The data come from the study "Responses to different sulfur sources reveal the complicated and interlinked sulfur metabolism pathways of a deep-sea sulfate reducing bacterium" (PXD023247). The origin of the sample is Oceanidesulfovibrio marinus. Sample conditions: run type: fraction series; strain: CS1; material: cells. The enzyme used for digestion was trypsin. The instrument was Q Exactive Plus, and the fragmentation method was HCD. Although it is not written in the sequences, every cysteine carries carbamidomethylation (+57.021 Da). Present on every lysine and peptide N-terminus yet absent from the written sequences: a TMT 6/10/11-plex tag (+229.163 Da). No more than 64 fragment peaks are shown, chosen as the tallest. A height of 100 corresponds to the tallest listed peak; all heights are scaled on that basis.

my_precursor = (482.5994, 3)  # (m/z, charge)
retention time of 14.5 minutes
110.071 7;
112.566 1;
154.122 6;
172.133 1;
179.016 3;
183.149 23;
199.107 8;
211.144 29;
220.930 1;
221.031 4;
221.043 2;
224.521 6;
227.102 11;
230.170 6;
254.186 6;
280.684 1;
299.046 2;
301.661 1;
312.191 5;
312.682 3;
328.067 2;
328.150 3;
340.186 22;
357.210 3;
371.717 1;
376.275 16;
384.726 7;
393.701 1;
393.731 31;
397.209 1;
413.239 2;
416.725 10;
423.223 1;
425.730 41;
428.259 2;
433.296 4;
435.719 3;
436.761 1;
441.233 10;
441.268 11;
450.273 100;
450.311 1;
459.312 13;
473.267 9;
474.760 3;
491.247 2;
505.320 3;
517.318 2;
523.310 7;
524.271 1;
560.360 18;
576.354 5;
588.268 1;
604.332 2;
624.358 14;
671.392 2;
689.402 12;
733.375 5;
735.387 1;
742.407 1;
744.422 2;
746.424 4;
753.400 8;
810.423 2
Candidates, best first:
1. TCLEHAEK (90%)
Modifications: only the fixed ones
Mass error: +1.0 ppm
Matched intensity: 10%
Neutral mass: 1444.776 Da
Peak labels:
mz,ion
110.07,imm. H
230.17,tag ion
357.21,y4²⁺
376.28,y1
435.72,b5²⁺
491.25,b2
505.32,y2
576.35,y3
604.33,b3
733.38,b4